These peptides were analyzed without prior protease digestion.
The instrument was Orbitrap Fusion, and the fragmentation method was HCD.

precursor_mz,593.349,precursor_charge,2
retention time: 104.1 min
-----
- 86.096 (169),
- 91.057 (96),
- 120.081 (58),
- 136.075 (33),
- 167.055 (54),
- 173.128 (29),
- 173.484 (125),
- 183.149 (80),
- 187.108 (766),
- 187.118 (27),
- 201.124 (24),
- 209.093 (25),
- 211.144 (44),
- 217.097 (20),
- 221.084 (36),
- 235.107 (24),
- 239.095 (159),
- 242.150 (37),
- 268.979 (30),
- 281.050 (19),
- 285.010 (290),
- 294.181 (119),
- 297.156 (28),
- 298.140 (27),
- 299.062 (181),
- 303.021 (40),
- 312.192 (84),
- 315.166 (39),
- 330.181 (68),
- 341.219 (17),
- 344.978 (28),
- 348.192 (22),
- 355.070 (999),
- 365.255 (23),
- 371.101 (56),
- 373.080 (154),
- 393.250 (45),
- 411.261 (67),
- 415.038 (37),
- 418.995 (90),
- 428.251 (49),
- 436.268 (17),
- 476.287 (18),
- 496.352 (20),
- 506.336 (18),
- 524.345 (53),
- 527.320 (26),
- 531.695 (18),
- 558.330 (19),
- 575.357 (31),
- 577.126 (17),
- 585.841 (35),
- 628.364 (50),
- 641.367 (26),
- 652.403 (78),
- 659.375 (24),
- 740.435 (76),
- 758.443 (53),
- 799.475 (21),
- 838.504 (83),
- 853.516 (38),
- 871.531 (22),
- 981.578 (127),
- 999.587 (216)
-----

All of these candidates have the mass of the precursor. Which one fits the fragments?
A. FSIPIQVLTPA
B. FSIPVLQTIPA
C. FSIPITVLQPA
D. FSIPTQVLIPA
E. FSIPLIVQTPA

It is C, FSIPITVLQPA. The b and y ion matches total 7 for A, 5 for B, 13 for C, 5 for D and 7 for E.

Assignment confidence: secure
Fragment assignments:
- immonium L/I, 86.096
- immonium F, 120.081
- y2, 187.108
- b2-H2O, 217.097
- b2, 235.107
- PIT-H2O internal, 294.181
- y3-H2O, 297.156
- y3-NH3, 298.140
- PIT internal, 312.192
- y3, 315.166
- b3-H2O, 330.181
- VLQ internal, 341.219
- b3, 348.192
- SIPI internal, 411.261
- y4, 428.251
- PITVL internal, 524.345
- y5, 527.320
- b5, 558.330
- y6, 628.364
- b6-H2O, 641.367
- PITVLQ internal, 652.403
- b6, 659.375
- b7-H2O, 740.435
- b7, 758.443
- y8, 838.504
- b8-H2O, 853.516
- b8, 871.531
- b9-H2O, 981.578
- b9, 999.587